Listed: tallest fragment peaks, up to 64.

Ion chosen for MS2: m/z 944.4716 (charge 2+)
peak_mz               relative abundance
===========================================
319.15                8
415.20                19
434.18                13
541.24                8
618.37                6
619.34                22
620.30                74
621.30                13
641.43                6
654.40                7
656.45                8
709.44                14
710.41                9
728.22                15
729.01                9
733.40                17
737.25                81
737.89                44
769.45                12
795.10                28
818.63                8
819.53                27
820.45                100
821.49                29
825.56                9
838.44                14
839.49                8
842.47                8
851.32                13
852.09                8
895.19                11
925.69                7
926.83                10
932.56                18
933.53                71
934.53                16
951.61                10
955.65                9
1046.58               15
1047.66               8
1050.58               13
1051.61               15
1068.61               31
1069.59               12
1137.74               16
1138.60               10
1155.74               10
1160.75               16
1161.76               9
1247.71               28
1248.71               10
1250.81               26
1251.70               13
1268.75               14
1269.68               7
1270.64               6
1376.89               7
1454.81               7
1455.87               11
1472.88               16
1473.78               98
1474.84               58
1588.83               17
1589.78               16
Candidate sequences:
1. VSIDPESNIISIWN[Deamidated]N[Deamidated]GK | 0.98
Modified residues: deamidation on N14 and deamidation on N15
Formula: C83H130N20O30
Share of listed intensity explained: 72%
Protein's organism: Homo sapiens
Observed mass: 1886.929 Da
Peak annotations: y3 = 319.15, b4 = 415.20, y4 = 434.18, y5 = 620.30, y5 13C = 621.30, b6 = 641.43, y6 = 733.40, y13^2 = 737.25, y14^2 = 795.10, y7 = 820.45, y7 13C = 821.49, b8 = 842.47, y16^2 = 895.19, y8 = 933.53, y8 13C = 934.53, b9 = 955.65, y9 = 1046.58, y9 13C = 1047.66, b10-H2O = 1050.58, b10-NH3 = 1051.61, b10 = 1068.61, b10 13C = 1069.59, b11 = 1155.74, y10 = 1160.75, y10 13C = 1161.76, y11 = 1247.71, y11 13C = 1248.71, b12-H2O = 1250.81, b12 = 1268.75, b12 13C = 1269.68, y12 = 1376.89, b13 = 1454.81, y13 = 1473.78, y13 13C = 1474.84, y14 = 1588.83, y14 13C = 1589.78

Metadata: Sample species: Homo sapiens. Experimental condition: strain: HEK293 (protein source); material: recombinant deubiquitinated TOP2B protein, gel band; method: nano C18 LC-MS/MS, LTQ-Orbitrap Velos Pro, CID top-10. Proteins were proteolysed with trypsin. Fragmentation | CID. The fragment scans are low resolution (about ±0.5 m/z).